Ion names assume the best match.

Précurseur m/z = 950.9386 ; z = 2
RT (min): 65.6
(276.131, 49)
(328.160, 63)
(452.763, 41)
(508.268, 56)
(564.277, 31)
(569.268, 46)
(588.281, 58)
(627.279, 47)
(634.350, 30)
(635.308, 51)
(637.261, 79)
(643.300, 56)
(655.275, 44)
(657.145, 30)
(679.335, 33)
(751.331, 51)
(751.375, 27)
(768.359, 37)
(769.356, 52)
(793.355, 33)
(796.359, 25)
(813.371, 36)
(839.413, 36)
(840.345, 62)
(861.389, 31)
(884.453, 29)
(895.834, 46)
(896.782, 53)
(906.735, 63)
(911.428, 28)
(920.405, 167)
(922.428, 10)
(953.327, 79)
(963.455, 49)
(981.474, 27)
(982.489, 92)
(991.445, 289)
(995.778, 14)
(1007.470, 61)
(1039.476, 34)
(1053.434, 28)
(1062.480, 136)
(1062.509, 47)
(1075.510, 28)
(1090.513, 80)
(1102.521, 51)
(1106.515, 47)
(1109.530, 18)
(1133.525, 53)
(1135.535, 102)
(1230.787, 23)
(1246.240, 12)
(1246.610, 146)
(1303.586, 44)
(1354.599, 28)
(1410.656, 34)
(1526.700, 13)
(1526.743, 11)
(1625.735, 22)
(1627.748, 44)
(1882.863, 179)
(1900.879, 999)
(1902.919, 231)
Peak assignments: 1900.879 -> precursor, 991.445 -> y10, 920.405 -> y9, 1246.610 -> y13, 1062.480 -> y11, 637.261 -> b5-H2O, 1133.525 -> y12, 751.331 -> b6-NH3, 276.131 -> b2, 963.455 -> b9-H2O, 627.279 -> a5, 655.275 -> b5, 768.359 -> b6, 813.371 -> y16^2+, 981.474 -> b9, 1625.735 -> y16, 1109.530 -> b11
Best candidate: FQTDYLAAAGADESWGAK, highly likely, 90%
Modifications: none; Calculated mass: 1899.8639 Da; Backbone bonds with an ion: 7 of 17; Protein: TonB-linked outer membrane protein, SusC/RagA family (SAMN05444388_10228, A0A1M5IBV6); Residues: 274-291; Species: Flavobacterium johnsoniae

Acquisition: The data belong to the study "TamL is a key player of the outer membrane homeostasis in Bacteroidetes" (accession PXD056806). Sample source (organism): Flavobacterium johnsoniae. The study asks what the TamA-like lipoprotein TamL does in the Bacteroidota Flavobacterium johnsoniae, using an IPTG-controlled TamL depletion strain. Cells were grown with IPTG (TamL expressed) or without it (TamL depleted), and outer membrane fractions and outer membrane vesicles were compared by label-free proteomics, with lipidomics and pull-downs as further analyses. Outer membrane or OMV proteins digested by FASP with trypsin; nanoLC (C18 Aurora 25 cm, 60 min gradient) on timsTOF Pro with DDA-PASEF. Conditions of this sample: medium: CYE medium. Protease used: trypsin. Which instrument? timsTOF Pro.